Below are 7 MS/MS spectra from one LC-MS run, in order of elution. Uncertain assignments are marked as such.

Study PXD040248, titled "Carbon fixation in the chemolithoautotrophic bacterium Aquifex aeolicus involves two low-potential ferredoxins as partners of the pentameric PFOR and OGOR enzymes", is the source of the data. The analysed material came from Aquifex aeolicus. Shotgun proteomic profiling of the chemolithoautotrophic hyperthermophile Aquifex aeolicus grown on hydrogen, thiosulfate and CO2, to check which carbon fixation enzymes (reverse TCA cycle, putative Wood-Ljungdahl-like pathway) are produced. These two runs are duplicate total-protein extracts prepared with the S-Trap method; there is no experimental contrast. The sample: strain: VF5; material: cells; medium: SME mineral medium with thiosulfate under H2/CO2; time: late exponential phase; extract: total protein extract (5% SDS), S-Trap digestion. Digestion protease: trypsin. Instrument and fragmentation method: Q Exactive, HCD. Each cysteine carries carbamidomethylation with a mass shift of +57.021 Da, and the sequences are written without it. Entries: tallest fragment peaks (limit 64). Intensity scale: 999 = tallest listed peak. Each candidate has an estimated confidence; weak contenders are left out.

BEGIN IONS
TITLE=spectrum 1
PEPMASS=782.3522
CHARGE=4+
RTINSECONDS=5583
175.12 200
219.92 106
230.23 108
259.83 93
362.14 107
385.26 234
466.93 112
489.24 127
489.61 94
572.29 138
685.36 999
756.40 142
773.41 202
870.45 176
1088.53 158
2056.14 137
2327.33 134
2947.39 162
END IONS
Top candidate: NPHPHYIVGGVNCSISM[Oxidation]DDM[Oxidation]NAPVNAER
Reliability: low
Precursor neutral mass: 3125.380 Da
Annotation: 175.12 is y1; 489.24 is y4; 685.36 is y6; 756.40 is y7; 870.45 is y8

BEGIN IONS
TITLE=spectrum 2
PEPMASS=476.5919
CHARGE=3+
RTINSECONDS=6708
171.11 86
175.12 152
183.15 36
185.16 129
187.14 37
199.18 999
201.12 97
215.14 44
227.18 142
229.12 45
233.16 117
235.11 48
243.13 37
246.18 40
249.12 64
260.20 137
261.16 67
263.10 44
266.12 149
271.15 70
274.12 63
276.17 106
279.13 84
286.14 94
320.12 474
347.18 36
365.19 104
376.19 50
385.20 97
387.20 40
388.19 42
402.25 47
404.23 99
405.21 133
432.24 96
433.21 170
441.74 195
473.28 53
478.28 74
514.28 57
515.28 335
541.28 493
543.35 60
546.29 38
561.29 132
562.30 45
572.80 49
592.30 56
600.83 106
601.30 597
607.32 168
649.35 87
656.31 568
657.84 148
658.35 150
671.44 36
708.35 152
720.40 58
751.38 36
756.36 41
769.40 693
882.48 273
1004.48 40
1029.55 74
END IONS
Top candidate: IIGDFLLDHQTR
Reliability: very high
Modified residues: none | Species: Aquifex aeolicus | Precursor neutral mass: 1426.754 Da
Annotation: 171.11 is int(IG); 175.12 is y1; 199.18 is a2; 201.12 is int(LD-CO); 227.18 is b2; 229.12 is int(LD); 233.16 is int(FL-CO); 235.11 is int(DF-CO); 261.16 is int(FL); 263.10 is int(DF); 266.12 is int(HQ); 271.15 is y4++; 276.17 is y2; 286.14 is int(IGD); 320.12 is int(GDF); 376.19 is int(DFL); 385.20 is y6++; 387.20 is y3-NH3; 404.23 is y3; 433.21 is int(IGDF); 441.74 is y7++; 515.28 is y8++; 541.28 is y4; 546.29 is b5; 592.30 is y10-H2O++; 601.30 is y10++; 656.31 is y5; 657.84 is y11++; 658.35 is y11++ iso1; 751.38 is y6-H2O; 769.40 is y6; 882.48 is y7; 1029.55 is y8

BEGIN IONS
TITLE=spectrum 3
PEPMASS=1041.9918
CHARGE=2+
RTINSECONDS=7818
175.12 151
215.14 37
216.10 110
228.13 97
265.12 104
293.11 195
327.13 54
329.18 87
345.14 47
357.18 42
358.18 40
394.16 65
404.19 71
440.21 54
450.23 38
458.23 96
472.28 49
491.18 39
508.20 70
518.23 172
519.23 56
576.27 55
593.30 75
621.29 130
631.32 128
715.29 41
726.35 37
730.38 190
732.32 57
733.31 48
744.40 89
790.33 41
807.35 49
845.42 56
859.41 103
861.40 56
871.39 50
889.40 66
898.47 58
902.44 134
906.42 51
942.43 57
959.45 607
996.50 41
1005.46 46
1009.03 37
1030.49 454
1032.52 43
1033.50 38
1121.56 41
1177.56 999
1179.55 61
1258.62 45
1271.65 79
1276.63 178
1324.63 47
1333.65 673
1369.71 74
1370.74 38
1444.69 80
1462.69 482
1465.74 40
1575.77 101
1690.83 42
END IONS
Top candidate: YETNLEGVFAGGDVINGGDR
Reliability: very high
Modified residues: none | Species: Aquifex aeolicus | Precursor neutral mass: 2081.969 Da
Annotation: 175.12 is y1; 216.10 is int(TN); 228.13 is int(NL); 265.12 is a2; 293.11 is b2; 327.13 is int(ETN-H2O); 329.18 is int(TNL); 345.14 is int(ETN); 357.18 is int(NLE); 394.16 is b3; 404.19 is y4; 458.23 is int(ETNL); 491.18 is b4-NH3; 508.20 is b4; 518.23 is y5; 593.30 is a5; 621.29 is b5; 631.32 is y6; 730.38 is y7; 732.32 is b6-H2O; 807.35 is b7; 845.42 is y8; 889.40 is b8-NH3; 902.44 is y9; 906.42 is b8; 942.43 is y10-NH3; 959.45 is y10; 1030.49 is y11; 1177.56 is y12; 1258.62 is y13-H2O; 1276.63 is y13; 1333.65 is y14; 1444.69 is y15-H2O; 1462.69 is y15; 1575.77 is y16

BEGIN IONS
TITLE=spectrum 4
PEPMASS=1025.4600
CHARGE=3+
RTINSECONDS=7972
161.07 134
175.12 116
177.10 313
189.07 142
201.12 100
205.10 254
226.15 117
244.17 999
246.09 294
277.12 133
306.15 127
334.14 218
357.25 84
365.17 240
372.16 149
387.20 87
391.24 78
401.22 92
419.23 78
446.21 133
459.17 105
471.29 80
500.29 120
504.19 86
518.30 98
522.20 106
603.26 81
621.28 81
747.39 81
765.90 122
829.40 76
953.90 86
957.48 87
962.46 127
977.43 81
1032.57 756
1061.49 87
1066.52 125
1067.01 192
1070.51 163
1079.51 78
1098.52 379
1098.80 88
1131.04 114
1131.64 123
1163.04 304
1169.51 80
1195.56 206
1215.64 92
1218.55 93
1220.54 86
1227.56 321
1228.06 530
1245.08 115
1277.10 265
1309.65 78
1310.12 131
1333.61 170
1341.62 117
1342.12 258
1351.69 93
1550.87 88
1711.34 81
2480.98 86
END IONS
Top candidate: GMGFEVEEGPEVEREEYNFDM[Oxidation]LNIPK
Reliability: high
Modified residues: oxidation on M21 | Species: Aquifex aeolicus | Precursor neutral mass: 3073.358 Da
Annotation: 161.07 is a2; 189.07 is b2; 226.15 is y2-H2O; 244.17 is y2; 246.09 is b3; 334.14 is int(GFE); 357.25 is y3; 471.29 is y4; 504.19 is b5-H2O; 522.20 is b5; 603.26 is b6-H2O; 621.28 is b6; 829.40 is y7-NH3; 1061.49 is y17-NH3++; 1066.52 is y18-CH4SO++; 1098.52 is y18++; 1131.04 is y19-CH4SO++; 1163.04 is y19++; 1195.56 is y20-CH4SO++; 1218.55 is y20-H2O++; 1227.56 is y20++; 1228.06 is y20++ iso1; 1277.10 is y21++; 1341.62 is y22++; 1342.12 is y22++ iso1

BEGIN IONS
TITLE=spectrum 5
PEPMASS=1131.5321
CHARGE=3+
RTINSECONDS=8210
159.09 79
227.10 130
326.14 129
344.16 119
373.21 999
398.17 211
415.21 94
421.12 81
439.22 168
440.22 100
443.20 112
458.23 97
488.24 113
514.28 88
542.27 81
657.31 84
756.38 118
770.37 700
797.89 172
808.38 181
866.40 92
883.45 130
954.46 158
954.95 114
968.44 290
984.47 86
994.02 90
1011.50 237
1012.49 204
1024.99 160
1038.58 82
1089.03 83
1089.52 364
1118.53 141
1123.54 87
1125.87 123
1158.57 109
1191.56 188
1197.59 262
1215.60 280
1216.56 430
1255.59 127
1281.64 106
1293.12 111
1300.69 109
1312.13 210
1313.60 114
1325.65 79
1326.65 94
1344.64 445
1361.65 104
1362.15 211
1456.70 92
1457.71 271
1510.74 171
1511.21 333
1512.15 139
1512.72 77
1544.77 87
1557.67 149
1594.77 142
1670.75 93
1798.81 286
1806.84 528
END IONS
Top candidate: GAGWAVEHGFGFPEDLQHIEGFGALPNADPEK
Reliability: very high
Modified residues: none | Species: Aquifex aeolicus | Precursor neutral mass: 3391.574 Da
Annotation: 159.09 is imm(W); 227.10 is int(PE); 373.21 is y3; 398.17 is int(PNAD); 415.21 is a5; 443.20 is b5; 488.24 is y4; 514.28 is a6; 542.27 is b6; 657.31 is b13++; 770.37 is y7; 797.89 is y15++; 808.38 is b8; 883.45 is y8; 968.44 is b18++; 1011.50 is y10; 1024.99 is b19++; 1089.03 is y20++; 1089.52 is b20++; 1125.87 is parent-NH3+++; 1158.57 is y11; 1191.56 is b22++; 1197.59 is y12-H2O; 1215.60 is y12; 1216.56 is b12; 1255.59 is b24++; 1293.12 is y24++; 1312.13 is b25++; 1313.60 is b13; 1326.65 is y13-H2O; 1344.64 is y13; 1361.65 is y25++; 1362.15 is y25++ iso1; 1457.71 is y14; 1511.21 is y28++; 1557.67 is b15; 1594.77 is y15; 1670.75 is b16; 1798.81 is b17

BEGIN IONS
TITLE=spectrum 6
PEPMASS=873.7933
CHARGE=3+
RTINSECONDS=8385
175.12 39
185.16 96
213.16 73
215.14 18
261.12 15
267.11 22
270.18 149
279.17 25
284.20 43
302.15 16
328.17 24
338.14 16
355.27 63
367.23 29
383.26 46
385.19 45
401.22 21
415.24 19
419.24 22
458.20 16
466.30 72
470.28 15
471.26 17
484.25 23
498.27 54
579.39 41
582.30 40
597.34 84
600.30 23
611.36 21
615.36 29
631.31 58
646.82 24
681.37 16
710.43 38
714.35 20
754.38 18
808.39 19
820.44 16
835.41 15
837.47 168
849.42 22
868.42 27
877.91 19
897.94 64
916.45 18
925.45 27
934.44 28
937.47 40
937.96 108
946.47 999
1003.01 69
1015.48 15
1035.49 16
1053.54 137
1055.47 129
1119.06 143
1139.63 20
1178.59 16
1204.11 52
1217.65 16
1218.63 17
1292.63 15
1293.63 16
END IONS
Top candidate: VLGLMTIPPYLENPEDVRPYFR
Reliability: very high
Modified residues: none | Species: Aquifex aeolicus | Precursor neutral mass: 2618.358 Da
Annotation: 175.12 is y1; 185.16 is a2; 213.16 is b2; 215.14 is int(TI); 261.12 is int(PY); 270.18 is b3; 284.20 is int(LGL); 302.15 is int(GLM); 355.27 is a4; 383.26 is b4; 415.24 is int(LGLM); 419.24 is y6++; 471.26 is int(IPPY); 582.30 is y4; 597.34 is b6-H2O; 600.30 is int(PPYLE); 615.36 is b6; 646.82 is y10++; 710.43 is b7-H2O; 820.44 is y6-NH3; 837.47 is y6; 849.42 is y13++; 897.94 is y14++; 937.47 is y15-H2O++; 937.96 is y15-NH3++; 946.47 is y15++; 1003.01 is y16++; 1053.54 is y17++; 1119.06 is y18++; 1178.59 is y9; 1204.11 is y20++; 1292.63 is y10; 1293.63 is y10 iso1

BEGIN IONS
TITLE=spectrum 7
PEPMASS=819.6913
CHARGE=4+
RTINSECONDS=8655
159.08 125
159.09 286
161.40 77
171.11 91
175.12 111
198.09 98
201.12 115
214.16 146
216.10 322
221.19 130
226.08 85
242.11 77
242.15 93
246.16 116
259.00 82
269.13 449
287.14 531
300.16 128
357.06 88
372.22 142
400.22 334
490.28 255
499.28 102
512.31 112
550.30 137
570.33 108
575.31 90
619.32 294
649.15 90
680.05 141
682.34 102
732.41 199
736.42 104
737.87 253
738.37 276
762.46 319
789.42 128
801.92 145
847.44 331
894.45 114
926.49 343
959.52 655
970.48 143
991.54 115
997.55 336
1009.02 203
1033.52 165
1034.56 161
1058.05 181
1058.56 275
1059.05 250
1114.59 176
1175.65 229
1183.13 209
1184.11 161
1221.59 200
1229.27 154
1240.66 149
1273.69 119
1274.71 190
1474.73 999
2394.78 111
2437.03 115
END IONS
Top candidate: ASQIVAEVLHIVAENVKPGVSTWDLEMIAR
Reliability: very high
Modified residues: none | Species: Aquifex aeolicus | Precursor neutral mass: 3274.736 Da
Annotation: 159.08 is b2; 159.09 is imm(W); 171.11 is int(VA); 175.12 is y1; 198.09 is int(SQ-H2O); 214.16 is int(QI-CO); 216.10 is int(SQ); 242.15 is int(QI); 246.16 is y2; 269.13 is b3-H2O; 287.14 is b3; 300.16 is int(VAE); 372.22 is a4; 400.22 is b4; 490.28 is y4; 499.28 is b5; 570.33 is b6; 619.32 is y5; 682.34 is b7-NH3; 732.41 is y6; 737.87 is y13++; 738.37 is y13++ iso1; 801.92 is y14++; 847.44 is y7; 926.49 is y25+++; 959.52 is y26+++; 1033.52 is y8; 1034.56 is b29+++; 1058.05 is y19++; 1058.56 is y19++ iso1; 1114.59 is y20++; 1183.13 is y21++; 1221.59 is y10; 1474.73 is y13